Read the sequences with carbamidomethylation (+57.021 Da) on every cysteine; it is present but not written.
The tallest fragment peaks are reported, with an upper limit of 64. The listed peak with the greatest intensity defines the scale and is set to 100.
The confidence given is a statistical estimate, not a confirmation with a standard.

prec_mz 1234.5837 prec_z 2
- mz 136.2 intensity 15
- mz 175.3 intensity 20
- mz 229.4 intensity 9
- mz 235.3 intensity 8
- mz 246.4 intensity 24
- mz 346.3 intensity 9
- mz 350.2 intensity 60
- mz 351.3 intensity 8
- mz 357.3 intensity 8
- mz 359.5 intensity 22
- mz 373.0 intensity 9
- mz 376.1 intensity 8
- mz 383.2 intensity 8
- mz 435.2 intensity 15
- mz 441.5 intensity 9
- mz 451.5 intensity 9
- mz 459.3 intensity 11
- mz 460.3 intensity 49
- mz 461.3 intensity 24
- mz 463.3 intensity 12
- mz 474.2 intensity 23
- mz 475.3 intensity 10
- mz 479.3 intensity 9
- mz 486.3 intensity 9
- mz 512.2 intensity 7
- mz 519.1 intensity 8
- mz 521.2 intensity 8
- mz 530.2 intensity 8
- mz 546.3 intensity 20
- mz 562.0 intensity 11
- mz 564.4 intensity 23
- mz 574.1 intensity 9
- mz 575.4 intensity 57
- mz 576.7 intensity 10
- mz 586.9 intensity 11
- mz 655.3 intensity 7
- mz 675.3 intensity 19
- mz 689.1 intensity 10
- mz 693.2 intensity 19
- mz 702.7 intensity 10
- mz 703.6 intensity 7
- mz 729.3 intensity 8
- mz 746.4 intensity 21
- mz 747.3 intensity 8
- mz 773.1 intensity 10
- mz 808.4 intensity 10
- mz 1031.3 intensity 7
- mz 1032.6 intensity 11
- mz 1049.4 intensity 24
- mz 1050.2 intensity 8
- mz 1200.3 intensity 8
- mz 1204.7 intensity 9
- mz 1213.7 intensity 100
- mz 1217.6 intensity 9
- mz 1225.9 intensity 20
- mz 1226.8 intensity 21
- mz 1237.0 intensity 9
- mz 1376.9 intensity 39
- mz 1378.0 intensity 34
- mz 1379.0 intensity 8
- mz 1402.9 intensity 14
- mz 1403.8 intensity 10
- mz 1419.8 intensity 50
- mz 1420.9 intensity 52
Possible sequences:
1) YADLTEDQLPSCESLK[Carbamyl]DTIAR (probable)
Share of listed intensity explained: 50%
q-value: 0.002
Order not fixed by the main ion series: Y1-A2, Q8-L9, P10-L15
Fragment ions:
- mz 136.2 intensity 15 "?"
- mz 175.3 intensity 20 "y1+"
- mz 229.4 intensity 9 "?"
- mz 235.3 intensity 8 "b2+"
- mz 246.4 intensity 24 "y2+"
- mz 346.3 intensity 9 "?"
- mz 350.2 intensity 60 "b3+"
- mz 351.3 intensity 8 "b3+ M+1"
- mz 357.3 intensity 8 "?"
- mz 359.5 intensity 22 "y3+"
- mz 373.0 intensity 9 "?"
- mz 376.1 intensity 8 "?"
- mz 383.2 intensity 8 "?"
- mz 435.2 intensity 15 "a4+"
- mz 441.5 intensity 9 "?"
- mz 451.5 intensity 9 "?"
- mz 459.3 intensity 11 "?"
- mz 460.3 intensity 49 "y4+"
- mz 461.3 intensity 24 "?"
- mz 463.3 intensity 12 "b4+"
- mz 474.2 intensity 23 "?"
- mz 475.3 intensity 10 "?"
- mz 479.3 intensity 9 "?"
- mz 486.3 intensity 9 "?"
- mz 512.2 intensity 7 "?"
- mz 519.1 intensity 8 "?"
- mz 521.2 intensity 8 "?"
- mz 530.2 intensity 8 "?"
- mz 546.3 intensity 20 "b5-H2O+"
- mz 562.0 intensity 11 "?"
- mz 564.4 intensity 23 "b5+"
- mz 574.1 intensity 9 "?"
- mz 575.4 intensity 57 "y5+"
- mz 576.7 intensity 10 "?"
- mz 586.9 intensity 11 "?"
- mz 655.3 intensity 7 "?"
- mz 675.3 intensity 19 "b6-H2O+"
- mz 689.1 intensity 10 "?"
- mz 693.2 intensity 19 "b6+"
- mz 702.7 intensity 10 "?"
- mz 703.6 intensity 7 "?"
- mz 729.3 intensity 8 "?"
- mz 746.4 intensity 21 "y6+"
- mz 747.3 intensity 8 "y6+ M+1"
- mz 773.1 intensity 10 "?"
- mz 808.4 intensity 10 "b7+"
- mz 1031.3 intensity 7 "b9-H2O+"
- mz 1032.6 intensity 11 "b9-NH3+"
- mz 1049.4 intensity 24 "b9+"
- mz 1050.2 intensity 8 "b9+ M+1"
- mz 1200.3 intensity 8 "?"
- mz 1204.7 intensity 9 "?"
- mz 1213.7 intensity 100 "?"
- mz 1217.6 intensity 9 "?"
- mz 1225.9 intensity 20 "precursor-H2O++"
- mz 1226.8 intensity 21 "?"
- mz 1237.0 intensity 9 "?"
- mz 1376.9 intensity 39 "?"
- mz 1378.0 intensity 34 "?"
- mz 1379.0 intensity 8 "?"
- mz 1402.9 intensity 14 "?"
- mz 1403.8 intensity 10 "?"
- mz 1419.8 intensity 50 "y12+"
- mz 1420.9 intensity 52 "y12+ M+1"

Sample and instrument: The sample was obtained from Mus musculus. Sample conditions: material: retina; genotype: RhoP23H/WT heterozygous; health: retinitis pigmentosa model (autosomal dominant). The digesting enzyme was trypsin. Recorded with HCD fragmentation (instrument: Orbitrap Fusion Lumos). Expect fragment mass errors of up to 0.5 m/z.